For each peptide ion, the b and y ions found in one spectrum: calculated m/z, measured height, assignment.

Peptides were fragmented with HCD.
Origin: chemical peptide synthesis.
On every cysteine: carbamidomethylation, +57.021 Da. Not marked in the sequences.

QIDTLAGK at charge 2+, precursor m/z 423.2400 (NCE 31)
(275.171,100) <y(3)>
(204.134,99) <y(2)>
(604.330,97) <y(6)>
(147.113,40) <y(1)>
(388.255,40) <y(4)>
(489.303,33) <y(5)>
(717.414,11) <y(7)>
(242.150,5) <b(2)>
(699.367,5) <b(7)>
(458.225,4) <b(4)>

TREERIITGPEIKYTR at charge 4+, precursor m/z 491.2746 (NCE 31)
(641.841,100) <b(11) 2+>
(439.230,51) <y(3)>
(528.793,37) <b(9) 2+>
(567.325,29) <y(4)>
(340.708,22) <y(5) 2+>
(698.383,13) <b(12) 2+>
(284.166,9) <y(4) 2+>
(276.167,6) <y(2)>
(525.967,6) <y(13) 3+>
(680.409,6) <y(5)>
(175.119,4) <y(1)>
(532.790,4) <y(9) 2+>
(577.320,4) <b(10) 2+>
(336.675,3) <b(5) 2+>
(387.199,3) <b(3)>
(482.267,3) <y(8) 2+>
(453.756,1) <y(7) 2+>
(568.981,1) <y(14) 3+>
(809.452,1) <y(6)>

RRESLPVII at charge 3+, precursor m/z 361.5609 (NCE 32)
(370.214,100) <b(6) 2+>
(419.748,37) <b(7) 2+>
(321.688,28) <b(5) 2+>
(132.102,27) <y(1)>
(265.146,15) <b(4) 2+>
(642.368,9) <b(5)>
(838.489,9) <b(7)>
(221.630,5) <b(3) 2+>
(739.421,5) <b(6)>
(245.186,3) <y(2)>
(313.210,2) <b(2)>
(476.290,2) <b(8) 2+>
(529.284,2) <b(4)>
(157.108,1) <b(2) 2+>

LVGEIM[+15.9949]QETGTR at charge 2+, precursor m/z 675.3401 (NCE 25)
(1137.521,100) <y(10)>
(569.264,96) <y(10) 2+>
(213.160,85) <b(2)>
(838.372,56) <y(7)>
(618.798,52) <y(11) 2+>
(399.224,43) <b(4)>
(691.337,36) <y(6)>
(951.456,36) <y(8)>
(434.236,32) <y(4)>
(476.232,32) <y(8) 2+>
(333.188,24) <y(3)>
(563.278,23) <y(5)>
(270.181,16) <b(3)>
(512.308,15) <b(5)>
(175.119,10) <y(1)>
(419.690,10) <y(7) 2+>
(659.343,8) <b(6)>
(1080.499,8) <y(9)>
(1074.514,6) <b(10)>
(276.167,5) <y(2)>
(540.753,4) <y(9) 2+>
(787.402,4) <b(7)>
(916.444,4) <b(8)>
(1017.492,3) <b(9)>
(1236.589,2) <y(11)>
(1175.561,1) <b(11)>

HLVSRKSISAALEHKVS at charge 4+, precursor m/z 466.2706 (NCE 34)
(575.838,100) <b(11) 2+>
(251.150,94) <b(2)>
(470.272,52) <y(4)>
(540.320,51) <b(10) 2+>
(553.321,45) <b(15) 3+>
(106.050,39) <y(1)>
(333.213,34) <y(3)>
(599.315,27) <y(5)>
(235.640,22) <y(4) 2+>
(632.380,18) <b(12) 2+>
(356.703,17) <y(6) 2+>
(504.801,15) <b(9) 2+>
(586.344,14) <b(16) 3+>
(696.902,14) <b(13) 2+>
(829.478,14) <b(15) 2+>
(712.399,12) <y(6)>
(350.219,11) <b(3)>
(461.285,9) <b(8) 2+>
(537.977,9) <y(15) 3+>
(205.118,8) <y(2)>
(384.228,8) <b(11) 3+>
(300.161,7) <y(5) 2+>
(360.549,7) <b(10) 3+>
(392.222,7) <y(7) 2+>
(404.743,6) <b(7) 2+>
(510.623,6) <b(14) 3+>
(713.412,5) <y(13) 2+>
(783.436,5) <y(7)>
(297.180,4) <b(5) 2+>
(765.431,4) <b(14) 2+>
(361.227,3) <b(6) 2+>
(336.870,2) <b(9) 3+>
(427.740,2) <y(8) 2+>
(464.937,2) <b(13) 3+>
(593.352,2) <b(5)>
(854.473,2) <y(8)>
(941.505,2) <y(9)>
(1392.796,1) <b(13)>

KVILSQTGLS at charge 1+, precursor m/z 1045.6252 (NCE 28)
(940.583,100) <b(9)>
(770.477,37) <b(7)>
(669.429,33) <b(6)>
(827.499,32) <b(8)>
(454.339,30) <b(4)>
(541.371,24) <b(5)>
(705.378,18) <y(7)>
(341.255,15) <b(3)>
(818.462,14) <y(8)>
(592.294,10) <y(6)>
(377.203,6) <y(4)>
(505.262,5) <y(5)>